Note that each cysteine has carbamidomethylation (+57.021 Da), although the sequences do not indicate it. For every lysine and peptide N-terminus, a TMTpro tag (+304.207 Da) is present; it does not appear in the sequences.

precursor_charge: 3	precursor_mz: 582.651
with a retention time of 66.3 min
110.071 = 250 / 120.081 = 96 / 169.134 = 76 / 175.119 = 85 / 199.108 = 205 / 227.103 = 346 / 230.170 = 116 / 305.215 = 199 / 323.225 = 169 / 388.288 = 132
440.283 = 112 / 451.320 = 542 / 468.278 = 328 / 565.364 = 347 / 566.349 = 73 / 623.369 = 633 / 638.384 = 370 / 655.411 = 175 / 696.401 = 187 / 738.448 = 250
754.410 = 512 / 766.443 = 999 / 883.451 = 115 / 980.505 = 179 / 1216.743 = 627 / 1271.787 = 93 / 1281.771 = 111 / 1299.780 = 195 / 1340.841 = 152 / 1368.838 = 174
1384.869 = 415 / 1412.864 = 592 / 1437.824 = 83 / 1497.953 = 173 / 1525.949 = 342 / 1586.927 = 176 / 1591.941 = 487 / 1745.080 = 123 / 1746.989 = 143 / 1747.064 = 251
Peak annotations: 451.320 y1 +K, 566.349 y2 +D, 623.369 y3 +G, 754.410 y4 +M, 883.451 y5 +E, 980.505 y6 +P, 468.278 b1 +Y, 638.384 b3 +LG, 766.443 b4 +Q, 440.283 a1, 738.448 a4, 305.215 cleaved tag
Best match: YLGQPEMGDK
Probability: 0.99
Could also be: -
Modifications: only the fixed ones
Theoretical neutral mass: 1744.9315 Da
Protein match: Mediator of RNA polymerase II transcription subunit 18 (Med18, B0BN39)

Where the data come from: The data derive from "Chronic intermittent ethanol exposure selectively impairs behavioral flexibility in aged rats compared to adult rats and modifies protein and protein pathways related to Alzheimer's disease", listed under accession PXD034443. This sample is of Rattus norvegicus origin. Sample details: material: hippocampus; time: young adult (8 weeks old at start); tmt mix: ethanol gavage and water gavage rats; fraction: 2. Proteins were digested with trypsin. The spectra were recorded on Q Exactive HF.